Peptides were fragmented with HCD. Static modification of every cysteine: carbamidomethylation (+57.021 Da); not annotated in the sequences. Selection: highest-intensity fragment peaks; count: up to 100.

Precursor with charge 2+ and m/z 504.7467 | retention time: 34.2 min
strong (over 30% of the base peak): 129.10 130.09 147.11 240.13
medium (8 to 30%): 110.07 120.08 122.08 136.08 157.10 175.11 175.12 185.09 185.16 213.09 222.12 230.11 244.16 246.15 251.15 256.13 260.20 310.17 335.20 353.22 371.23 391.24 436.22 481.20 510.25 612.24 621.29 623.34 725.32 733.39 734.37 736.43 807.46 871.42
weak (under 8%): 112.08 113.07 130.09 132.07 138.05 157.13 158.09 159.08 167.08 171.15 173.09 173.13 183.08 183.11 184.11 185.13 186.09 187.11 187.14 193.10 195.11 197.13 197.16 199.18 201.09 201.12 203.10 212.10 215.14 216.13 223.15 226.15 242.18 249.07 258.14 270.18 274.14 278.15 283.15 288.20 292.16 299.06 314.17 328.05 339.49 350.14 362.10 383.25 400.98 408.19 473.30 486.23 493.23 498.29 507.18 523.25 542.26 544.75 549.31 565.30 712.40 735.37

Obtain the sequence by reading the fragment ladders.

The precursor ion (m/z 504.7467, charge 2+) has a neutral mass of 1007.479 Da.

y ions: C-terminus first, starting mass water plus a proton (19.018):
y1 147.11: +128.09 = K
y2 260.20: +113.09 = L/I
y3 391.24: +131.04 = M
y5 621.29: +230.05 = a mass that would fit D + D
y6 734.37: +113.08 = L/I
y7 871.42: +137.05 = H
Delta mass, final y ion to intact peptide (MH+): 137.07 = H

Putting the steps together: HHL[gap 230.05]MLK. This is not a full sequence. Leu and Ile weigh the same, so both are written L.

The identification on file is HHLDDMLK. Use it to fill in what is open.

230.05: DD, 230.054 by calculation
Its calculated mass is 1007.486 Da, and the precursor gives 1007.479.

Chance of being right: 0.99
Annotated peaks:
imm H 110.07
y1-H2O 129.10
y1-NH3 130.09
y1 147.11
y2-H2O 242.18
y2 260.20
int DDM 362.10
y3 391.24
y7^2 436.22
int HLDD 481.20
y5 621.29
y6 734.37
y7 871.42